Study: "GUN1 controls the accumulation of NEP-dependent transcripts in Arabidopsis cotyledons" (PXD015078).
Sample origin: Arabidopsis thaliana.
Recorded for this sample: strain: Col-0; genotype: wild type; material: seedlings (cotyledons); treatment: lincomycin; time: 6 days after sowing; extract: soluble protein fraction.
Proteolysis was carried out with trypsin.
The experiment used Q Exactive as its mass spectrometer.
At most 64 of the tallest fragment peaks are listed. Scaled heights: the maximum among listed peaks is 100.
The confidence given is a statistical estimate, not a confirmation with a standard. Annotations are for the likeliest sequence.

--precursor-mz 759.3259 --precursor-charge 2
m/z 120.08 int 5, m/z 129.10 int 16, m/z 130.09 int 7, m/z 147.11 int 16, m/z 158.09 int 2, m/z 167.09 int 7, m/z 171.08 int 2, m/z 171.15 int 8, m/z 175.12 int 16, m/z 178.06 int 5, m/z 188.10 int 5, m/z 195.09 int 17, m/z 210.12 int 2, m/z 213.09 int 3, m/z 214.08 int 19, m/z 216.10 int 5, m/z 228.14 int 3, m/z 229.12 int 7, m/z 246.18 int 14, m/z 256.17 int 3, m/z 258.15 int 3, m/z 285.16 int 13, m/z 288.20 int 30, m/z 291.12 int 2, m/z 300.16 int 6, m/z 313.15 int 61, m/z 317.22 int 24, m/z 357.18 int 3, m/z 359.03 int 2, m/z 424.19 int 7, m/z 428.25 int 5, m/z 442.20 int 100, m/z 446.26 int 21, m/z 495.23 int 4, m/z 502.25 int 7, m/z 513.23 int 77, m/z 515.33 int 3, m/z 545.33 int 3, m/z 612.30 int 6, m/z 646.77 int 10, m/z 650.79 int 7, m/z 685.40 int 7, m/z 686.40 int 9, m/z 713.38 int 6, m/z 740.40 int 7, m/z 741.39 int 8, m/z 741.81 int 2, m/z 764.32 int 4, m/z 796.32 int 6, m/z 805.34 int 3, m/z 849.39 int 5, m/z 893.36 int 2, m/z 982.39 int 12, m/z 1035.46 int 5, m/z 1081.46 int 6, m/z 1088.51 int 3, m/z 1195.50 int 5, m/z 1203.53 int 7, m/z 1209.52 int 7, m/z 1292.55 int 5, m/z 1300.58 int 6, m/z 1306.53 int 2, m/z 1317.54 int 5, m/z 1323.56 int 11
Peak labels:
| m/z | ion |
|---|---|
| 158.09 | y1-NH3 |
| 167.09 | a2 |
| 175.12 | y1 |
| 195.09 | b2 |
| 291.12 | b3-H2O |
| 796.32 | y6 |
| 982.39 | y7 |
| 1081.46 | y8 |
| 1209.52 | y10 |
| 1306.53 | y11-NH3 |
| 1323.56 | y11 |
What it could be: {"GHNGAVWC[Carbamidomethyl]C[Carbamidomethyl]DVSR": "90%"}
Modifications: carbamidomethylation on C8 and carbamidomethylation on C9
Formula: C61H92N22O20S2
Mass error: +4.8 ppm
Bonds covered: 6 of 12
Order not shown by the fragments: G1-H2, G4-A5, C8-S12